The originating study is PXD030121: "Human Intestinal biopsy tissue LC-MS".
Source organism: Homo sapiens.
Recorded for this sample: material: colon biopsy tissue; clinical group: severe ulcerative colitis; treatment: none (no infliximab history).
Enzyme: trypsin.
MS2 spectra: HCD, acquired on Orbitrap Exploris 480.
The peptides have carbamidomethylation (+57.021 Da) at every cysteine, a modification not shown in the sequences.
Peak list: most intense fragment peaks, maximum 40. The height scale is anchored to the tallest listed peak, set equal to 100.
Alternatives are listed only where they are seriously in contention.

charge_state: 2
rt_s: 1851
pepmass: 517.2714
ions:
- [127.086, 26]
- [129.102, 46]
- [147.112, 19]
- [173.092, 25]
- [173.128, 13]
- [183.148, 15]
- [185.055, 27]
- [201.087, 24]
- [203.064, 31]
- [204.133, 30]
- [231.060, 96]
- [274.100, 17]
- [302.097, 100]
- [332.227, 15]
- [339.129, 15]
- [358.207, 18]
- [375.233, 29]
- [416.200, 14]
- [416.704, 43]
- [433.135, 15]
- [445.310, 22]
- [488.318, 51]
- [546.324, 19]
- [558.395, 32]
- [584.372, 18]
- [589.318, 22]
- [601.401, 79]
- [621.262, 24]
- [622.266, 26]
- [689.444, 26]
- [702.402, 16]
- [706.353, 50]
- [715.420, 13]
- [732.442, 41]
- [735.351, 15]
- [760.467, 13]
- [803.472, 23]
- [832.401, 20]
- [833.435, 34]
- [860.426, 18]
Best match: DDAMLLK[+43.0058]GK
Estimated confidence: 0.90
Modified residues: carbamylation on K7; Monoisotopic mass: 1032.5274 Da; Mass error: +0.8 ppm; Bond coverage: 7 of 8; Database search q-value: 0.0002; Species: Homo sapiens; Precursor neutral mass: 1032.528 Da; Residues whose order the peaks leave open: none
Peak assignments:
129.102 y1-H2O
147.112 y1
203.064 a2
204.133 y2
231.060 b2
274.100 a3
302.097 b3
358.207 y3-NH3
375.233 y3
433.135 b4
488.318 y4
584.372 y5-NH3
601.401 y5
715.420 y6-NH3
732.442 y6
803.472 y7